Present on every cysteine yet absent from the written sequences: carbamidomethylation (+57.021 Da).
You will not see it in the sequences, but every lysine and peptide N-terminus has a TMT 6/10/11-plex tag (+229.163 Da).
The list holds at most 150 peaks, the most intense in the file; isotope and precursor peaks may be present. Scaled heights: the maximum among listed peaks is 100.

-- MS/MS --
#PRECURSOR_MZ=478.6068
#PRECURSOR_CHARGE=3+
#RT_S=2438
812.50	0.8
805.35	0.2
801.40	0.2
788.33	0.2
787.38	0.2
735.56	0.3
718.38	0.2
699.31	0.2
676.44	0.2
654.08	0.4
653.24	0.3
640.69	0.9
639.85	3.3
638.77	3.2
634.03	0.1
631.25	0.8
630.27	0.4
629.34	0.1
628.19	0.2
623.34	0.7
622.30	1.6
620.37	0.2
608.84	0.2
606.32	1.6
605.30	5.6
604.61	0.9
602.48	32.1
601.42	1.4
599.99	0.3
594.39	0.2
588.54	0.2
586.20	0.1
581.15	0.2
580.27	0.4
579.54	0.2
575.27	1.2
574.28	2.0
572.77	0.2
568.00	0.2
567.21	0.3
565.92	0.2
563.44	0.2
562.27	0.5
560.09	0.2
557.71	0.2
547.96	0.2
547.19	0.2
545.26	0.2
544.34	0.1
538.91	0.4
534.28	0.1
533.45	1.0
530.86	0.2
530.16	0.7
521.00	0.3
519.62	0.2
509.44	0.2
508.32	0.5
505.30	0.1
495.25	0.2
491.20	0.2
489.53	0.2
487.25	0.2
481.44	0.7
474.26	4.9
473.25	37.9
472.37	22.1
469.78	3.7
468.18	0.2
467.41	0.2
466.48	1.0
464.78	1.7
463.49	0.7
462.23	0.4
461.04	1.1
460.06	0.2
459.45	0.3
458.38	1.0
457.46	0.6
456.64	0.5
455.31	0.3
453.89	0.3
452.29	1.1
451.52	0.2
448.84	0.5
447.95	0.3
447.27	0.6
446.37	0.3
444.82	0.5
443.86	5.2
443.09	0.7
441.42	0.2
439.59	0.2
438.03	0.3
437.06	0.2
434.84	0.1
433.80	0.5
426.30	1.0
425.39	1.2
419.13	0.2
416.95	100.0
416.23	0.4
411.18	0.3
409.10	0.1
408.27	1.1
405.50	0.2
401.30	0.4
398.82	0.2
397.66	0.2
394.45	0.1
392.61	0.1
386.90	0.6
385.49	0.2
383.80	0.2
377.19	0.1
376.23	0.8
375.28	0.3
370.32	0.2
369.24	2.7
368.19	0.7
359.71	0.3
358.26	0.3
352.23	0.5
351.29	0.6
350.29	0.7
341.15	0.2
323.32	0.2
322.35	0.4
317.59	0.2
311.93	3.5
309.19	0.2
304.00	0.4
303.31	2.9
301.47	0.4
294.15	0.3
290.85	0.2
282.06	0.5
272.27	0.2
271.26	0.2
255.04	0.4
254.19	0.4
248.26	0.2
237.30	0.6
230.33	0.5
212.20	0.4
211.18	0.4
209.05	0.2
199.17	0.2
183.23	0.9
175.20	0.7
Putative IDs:
#1 AGDEPLPRPPR | 0.90
PTMs: only the fixed ones | Elemental formula: C60[13C]4H105N18[15N]O18 | Calculated monoisotopic mass: 1432.7990 Da | Precursor error: -0.3 ppm | Explained intensity: 75% | Bond coverage: 4 of 10 | Species: Mus musculus | Neutral mass: 1432.799 Da
Marked peaks: 311.93 -> y5++, 369.24 -> y3+, 370.32 -> y3+ iso1, 416.95 -> y7++, 472.37 -> y8-H2O++, 473.25 -> b3+, 474.26 -> b3+ iso1, 574.28 -> a4+, 602.48 -> b4+, 605.30 -> y5-NH3+, 606.32 -> y5-NH3+ iso1

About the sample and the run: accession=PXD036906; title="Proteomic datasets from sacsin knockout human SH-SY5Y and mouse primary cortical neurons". The biological material was derived from Mus musculus. Proteolytic enzyme: trypsin. Fragmentation mode: CID. Fragment m/z values are accurate only to about 0.5.